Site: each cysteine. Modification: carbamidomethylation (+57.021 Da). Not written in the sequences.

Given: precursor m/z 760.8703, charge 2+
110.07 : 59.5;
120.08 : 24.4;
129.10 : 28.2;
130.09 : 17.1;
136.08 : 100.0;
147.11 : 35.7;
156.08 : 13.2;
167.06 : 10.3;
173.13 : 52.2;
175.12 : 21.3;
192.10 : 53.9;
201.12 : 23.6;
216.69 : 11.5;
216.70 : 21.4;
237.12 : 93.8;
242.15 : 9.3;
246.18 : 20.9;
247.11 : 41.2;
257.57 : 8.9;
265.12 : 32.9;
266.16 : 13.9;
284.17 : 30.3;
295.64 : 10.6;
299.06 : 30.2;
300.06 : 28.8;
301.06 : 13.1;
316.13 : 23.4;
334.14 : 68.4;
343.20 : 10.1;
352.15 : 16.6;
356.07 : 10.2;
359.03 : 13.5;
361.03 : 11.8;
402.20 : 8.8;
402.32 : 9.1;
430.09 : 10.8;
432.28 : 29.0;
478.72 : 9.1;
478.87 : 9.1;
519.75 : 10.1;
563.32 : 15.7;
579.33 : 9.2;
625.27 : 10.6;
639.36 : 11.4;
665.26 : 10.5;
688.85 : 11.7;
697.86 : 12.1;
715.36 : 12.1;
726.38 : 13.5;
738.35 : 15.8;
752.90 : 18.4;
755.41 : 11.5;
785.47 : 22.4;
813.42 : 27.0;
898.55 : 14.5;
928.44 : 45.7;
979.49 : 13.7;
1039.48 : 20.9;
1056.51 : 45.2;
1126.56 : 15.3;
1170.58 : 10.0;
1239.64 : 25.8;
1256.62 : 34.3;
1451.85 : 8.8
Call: YTSLQDSYMSVVK (firm, 99%)
Mods: none; Elemental formula: C67H105N15O23S; Theoretical neutral mass: 1519.7228 Da; Precursor error: +2.1 ppm; Explained intensity: 53%; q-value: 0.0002; Protein match: CTP synthase (A0A0F7SNE7); Precursor neutral mass: 1519.726 Da; Residues whose order the peaks leave open: Y1-T2, S10-V11
Peaks accounted for: Y immonium = 136.08; a2+ = 237.12; b3-H2O+ = 334.14; int(SL-CO) = 173.13; y8+ = 928.44; y9+ = 1056.51; b2-H2O+ = 247.11; y1+ = 147.11; y11+ = 1256.62; b2+ = 265.12; y4+ = 432.28; y1-H2O+ = 129.10; y7+ = 813.42; int(SL) = 201.12; y9-NH3+ = 1039.48; y2+ = 246.18; y1-NH3+ = 130.09; b3+ = 352.15; y5+ = 563.32; y6+ = 726.38; y9-H2O++ = 519.75; int(LQ) = 242.15

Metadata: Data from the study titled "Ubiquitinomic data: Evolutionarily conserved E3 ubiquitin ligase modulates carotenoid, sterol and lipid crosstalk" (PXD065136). Sample origin: Phaffia rhodozyma. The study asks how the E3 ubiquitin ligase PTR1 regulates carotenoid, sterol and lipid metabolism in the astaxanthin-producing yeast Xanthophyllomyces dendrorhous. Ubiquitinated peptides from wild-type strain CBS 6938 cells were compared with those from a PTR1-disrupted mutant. Sample details: strain: CBS 6938; genotype: wild type; material: cells; time: 12 h culture; extract: K-ε-GG ubiquitin remnant peptide enrichment. The protein sample was treated with trypsin for digestion. Instrument = Q Exactive HF-X; fragmentation = HCD.